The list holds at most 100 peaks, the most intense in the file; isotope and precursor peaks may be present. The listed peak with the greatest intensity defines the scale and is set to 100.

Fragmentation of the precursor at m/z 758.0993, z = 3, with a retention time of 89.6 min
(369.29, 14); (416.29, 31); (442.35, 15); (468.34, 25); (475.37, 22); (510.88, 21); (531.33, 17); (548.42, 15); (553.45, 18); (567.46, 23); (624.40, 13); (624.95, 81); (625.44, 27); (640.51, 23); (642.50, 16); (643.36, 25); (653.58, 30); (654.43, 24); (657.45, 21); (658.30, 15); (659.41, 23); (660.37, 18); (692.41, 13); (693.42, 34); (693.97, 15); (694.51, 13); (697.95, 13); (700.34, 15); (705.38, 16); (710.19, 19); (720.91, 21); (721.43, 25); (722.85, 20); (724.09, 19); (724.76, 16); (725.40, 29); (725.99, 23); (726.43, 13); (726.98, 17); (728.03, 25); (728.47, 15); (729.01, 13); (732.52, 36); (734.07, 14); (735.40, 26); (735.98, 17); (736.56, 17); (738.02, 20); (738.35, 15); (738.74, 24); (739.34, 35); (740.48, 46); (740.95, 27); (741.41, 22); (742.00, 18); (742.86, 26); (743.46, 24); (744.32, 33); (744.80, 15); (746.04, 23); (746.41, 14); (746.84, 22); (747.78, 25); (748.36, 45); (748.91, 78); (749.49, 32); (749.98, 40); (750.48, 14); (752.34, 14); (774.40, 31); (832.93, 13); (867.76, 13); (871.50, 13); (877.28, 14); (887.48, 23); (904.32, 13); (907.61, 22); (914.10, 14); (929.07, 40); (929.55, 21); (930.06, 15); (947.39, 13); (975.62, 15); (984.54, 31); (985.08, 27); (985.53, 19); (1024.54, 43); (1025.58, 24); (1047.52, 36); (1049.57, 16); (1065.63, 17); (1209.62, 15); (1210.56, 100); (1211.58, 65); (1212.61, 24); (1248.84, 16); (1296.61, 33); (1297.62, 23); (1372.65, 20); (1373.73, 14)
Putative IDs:
#1 [iTRAQ8plex]-K[iTRAQ8plex]VLAIDHLNEDQLR, probability 0.99
Modifications: an iTRAQ 8-plex tag on the N-terminus and an iTRAQ 8-plex tag on K1
Mass error: -17.6 ppm
Share of listed intensity explained: 20%
Bonds covered: 10 of 13
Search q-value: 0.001
From protein: Troponin T, cardiac muscle (Tnnt2, P50753)
Organism: Rattus norvegicus
Order not fixed by the main ion series: V2-L3, N9-E10, Q12-L13
Explained peaks: b6^2+ = 624.95 | y8 = 1024.54 | b11^2+ = 929.07 | b7^2+ = 693.42 | y6 = 774.40 | y3 = 416.29 | y5-NH3 = 643.36 | y8 isotope = 1025.58 | y7 = 887.48 | b5^2+ = 567.46 | b3^2+ = 475.37 | b4^2+ = 510.88 | y4 = 531.33 | b6 = 1248.84 | b13^2+ = 1049.57 | b1^2+ = 369.29 | precursor-H2O^3+ = 752.34 | b10^2+ = 871.50

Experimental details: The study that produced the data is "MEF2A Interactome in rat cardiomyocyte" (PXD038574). The sample is from Rattus norvegicus. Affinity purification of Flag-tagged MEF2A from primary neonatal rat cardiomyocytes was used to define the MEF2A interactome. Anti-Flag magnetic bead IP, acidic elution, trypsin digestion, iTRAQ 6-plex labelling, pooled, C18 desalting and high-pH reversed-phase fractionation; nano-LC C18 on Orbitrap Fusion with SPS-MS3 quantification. Sample details: strain: Sprague Dawley; material: primary neonatal cardiomyocytes; treatment: anti-Flag immunoprecipitation; medium: DMEM/F12 with 10% fetal bovine serum; mixed conditions: 3 Flag-MEF2A transfected and 3 non-transfected control IPs. Protease used: trypsin. Instrument = Orbitrap Fusion; fragmentation = CID. Fragment m/z values are accurate only to about 0.5.